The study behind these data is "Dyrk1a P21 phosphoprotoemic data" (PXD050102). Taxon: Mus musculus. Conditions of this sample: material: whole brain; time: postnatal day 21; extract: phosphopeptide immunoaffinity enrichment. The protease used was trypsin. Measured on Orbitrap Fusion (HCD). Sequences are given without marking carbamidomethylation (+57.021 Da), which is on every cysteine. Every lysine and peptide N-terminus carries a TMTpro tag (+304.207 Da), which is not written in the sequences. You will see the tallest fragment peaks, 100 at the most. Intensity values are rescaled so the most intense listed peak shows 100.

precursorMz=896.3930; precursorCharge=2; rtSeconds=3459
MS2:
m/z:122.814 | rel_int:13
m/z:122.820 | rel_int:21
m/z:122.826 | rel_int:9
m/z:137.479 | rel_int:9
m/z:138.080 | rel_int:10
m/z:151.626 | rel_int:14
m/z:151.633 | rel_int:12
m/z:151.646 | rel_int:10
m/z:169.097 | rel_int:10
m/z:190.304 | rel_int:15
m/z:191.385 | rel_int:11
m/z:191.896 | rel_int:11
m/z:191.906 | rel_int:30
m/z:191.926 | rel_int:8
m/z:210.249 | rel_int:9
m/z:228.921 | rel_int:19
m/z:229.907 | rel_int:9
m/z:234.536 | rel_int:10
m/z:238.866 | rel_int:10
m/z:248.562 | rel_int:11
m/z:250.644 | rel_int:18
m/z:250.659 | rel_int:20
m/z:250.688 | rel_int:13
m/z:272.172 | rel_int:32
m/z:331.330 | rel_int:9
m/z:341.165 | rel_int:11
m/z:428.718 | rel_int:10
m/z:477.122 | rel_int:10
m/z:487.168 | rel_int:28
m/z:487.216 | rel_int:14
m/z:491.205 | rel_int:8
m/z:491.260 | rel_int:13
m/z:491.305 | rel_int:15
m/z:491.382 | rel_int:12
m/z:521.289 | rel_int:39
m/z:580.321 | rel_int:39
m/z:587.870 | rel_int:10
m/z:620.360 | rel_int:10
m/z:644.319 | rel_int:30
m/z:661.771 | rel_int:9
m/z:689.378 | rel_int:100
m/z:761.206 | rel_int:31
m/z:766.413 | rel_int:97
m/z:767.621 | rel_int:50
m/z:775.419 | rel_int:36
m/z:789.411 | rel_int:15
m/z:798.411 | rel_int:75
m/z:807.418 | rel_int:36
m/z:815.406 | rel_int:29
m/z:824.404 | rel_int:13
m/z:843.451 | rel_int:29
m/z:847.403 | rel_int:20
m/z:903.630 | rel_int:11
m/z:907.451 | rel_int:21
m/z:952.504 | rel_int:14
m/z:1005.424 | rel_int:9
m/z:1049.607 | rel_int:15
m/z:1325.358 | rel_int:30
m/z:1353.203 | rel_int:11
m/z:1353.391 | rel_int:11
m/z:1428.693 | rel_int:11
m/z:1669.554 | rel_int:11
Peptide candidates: {"TDVS[+79.9663]PPS[+79.9663]PQM[+15.9949]PR": "90%"}
Modified residues: phosphorylation on S4, phosphorylation on S7 and oxidation on M10
Calculated monoisotopic mass: 1790.7636 Da
Backbone bonds with an ion: 5 of 11
Organism: Mus musculus
Observed mass: 1790.771 Da
Stretches of unproven order: T1-D2, P5-S7, P8-M10, P11-R12
Peak assignments: 272.172 y2, 644.319 y5, 1005.424 y8, 521.289 b2, 620.360 b3, 580.321 y5-CH4SO, 907.451 y8-H3PO4, 689.378 b4-H3PO4, 847.403 p-H3PO4²⁺